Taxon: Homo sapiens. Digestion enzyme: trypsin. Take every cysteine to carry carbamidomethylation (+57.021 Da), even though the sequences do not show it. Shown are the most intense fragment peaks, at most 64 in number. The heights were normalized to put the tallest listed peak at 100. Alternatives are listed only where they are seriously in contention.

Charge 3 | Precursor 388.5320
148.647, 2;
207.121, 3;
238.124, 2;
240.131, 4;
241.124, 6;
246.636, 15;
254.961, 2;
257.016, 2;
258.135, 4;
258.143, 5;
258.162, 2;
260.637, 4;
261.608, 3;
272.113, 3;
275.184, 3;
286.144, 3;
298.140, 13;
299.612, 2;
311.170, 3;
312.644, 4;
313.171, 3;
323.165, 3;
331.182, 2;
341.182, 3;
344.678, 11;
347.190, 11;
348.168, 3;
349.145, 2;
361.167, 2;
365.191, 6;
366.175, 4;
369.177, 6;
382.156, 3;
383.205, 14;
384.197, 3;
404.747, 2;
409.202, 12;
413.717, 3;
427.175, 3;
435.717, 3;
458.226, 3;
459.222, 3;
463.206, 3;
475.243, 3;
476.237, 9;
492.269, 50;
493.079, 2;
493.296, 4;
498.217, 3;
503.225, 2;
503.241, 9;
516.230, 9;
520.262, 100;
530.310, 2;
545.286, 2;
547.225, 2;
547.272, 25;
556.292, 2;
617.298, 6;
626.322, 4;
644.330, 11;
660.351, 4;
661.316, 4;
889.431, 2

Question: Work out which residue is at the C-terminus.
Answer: It is lysine (K).

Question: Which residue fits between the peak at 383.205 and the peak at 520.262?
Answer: The difference is 137.057, which corresponds to histidine (H), residue mass 137.059.

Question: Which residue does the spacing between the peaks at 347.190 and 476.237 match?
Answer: Peak-to-peak difference 129.047; matches glutamate (E), residue mass 129.043.

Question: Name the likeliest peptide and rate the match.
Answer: REPHPAEAEK
Confidence: very strong
Next best: -

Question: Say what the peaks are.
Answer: 258.143 y2-H2O, 260.637 b4²⁺, 298.140 int(PAE), 344.678 b6²⁺, 347.190 y3, 365.191 b3-H2O, 366.175 b3-NH3, 369.177 int(PAEA), 383.205 b3, 409.202 b7²⁺, 435.717 b8-H2O²⁺, 458.226 y4-H2O, 476.237 y4, 492.269 a4, 498.217 int(PAEAE), 503.241 b4-NH3, 520.262 b4, 547.272 y5, 626.322 y6-H2O, 644.330 y6

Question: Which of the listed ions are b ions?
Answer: b3, b4, b6 and b7.